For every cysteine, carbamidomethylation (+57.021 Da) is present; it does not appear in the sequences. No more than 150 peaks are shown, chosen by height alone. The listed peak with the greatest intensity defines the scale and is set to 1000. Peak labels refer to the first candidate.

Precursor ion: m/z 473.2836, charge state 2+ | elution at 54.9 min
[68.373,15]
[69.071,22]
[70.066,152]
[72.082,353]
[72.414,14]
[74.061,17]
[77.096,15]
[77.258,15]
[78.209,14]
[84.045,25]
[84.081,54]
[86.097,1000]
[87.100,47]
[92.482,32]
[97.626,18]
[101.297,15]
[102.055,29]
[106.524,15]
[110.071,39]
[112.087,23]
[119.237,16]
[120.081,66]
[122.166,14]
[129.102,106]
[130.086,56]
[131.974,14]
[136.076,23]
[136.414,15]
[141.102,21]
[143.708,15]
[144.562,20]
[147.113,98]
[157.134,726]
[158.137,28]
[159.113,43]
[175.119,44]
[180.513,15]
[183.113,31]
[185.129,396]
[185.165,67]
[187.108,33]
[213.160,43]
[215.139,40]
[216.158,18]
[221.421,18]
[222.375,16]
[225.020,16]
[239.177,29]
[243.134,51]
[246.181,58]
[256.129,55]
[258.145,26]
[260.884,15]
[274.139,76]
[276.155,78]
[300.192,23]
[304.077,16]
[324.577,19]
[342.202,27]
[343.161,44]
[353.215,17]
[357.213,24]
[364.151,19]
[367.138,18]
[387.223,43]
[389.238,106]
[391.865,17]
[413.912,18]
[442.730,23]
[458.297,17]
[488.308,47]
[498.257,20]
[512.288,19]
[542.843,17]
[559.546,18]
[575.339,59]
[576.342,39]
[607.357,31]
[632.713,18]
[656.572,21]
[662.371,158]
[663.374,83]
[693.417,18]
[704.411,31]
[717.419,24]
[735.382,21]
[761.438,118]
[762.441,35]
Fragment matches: 72.082: immonium V; 84.045: immonium E-H2O; 84.081: immonium K-NH3; 86.097: immonium L/I; 87.100: immonium L/I 13C; 102.055: immonium E; 129.102: y1-H2O; 130.086: y1-NH3; 147.113: y1; 157.134: a2; 158.137: a2 13C; 159.113: internal VS-CO; 185.129: b2; 185.165: internal LV-CO; 187.108: internal VS; 213.160: internal LV; 215.139: internal LE-CO; 243.134: internal LE; 256.129: internal VSS-H2O; 258.145: y2-H2O; 274.139: internal VSS; 276.155: y2; 300.192: internal LVS; 342.202: internal VLE; 353.215: b4-H2O; 387.223: internal LVSS; 389.238: y3; 488.308: y4; 575.339: y5; 576.342: y5 13C; 662.371: y6; 663.374: y6 13C; 761.438: y7; 762.441: y7 13C
Best candidate: ALVSSVLEK (prob. 0.99)
PTMs: none
Chemical formula: C42H76N10O14
Intensity explained: 76%
Backbone bonds with an ion: 7 of 8
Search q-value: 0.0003
Taxon: Dicentrarchus labrax
Precursor neutral mass: 944.553 Da
Residues whose order the peaks leave open: A1-L2

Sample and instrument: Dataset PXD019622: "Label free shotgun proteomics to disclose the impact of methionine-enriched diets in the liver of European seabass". Sampled organism(s): Dicentrarchus labrax. Experimental condition: material: liver; time: 85 days of feeding. The protease used was trypsin. For these measurements the instrument was Q Exactive.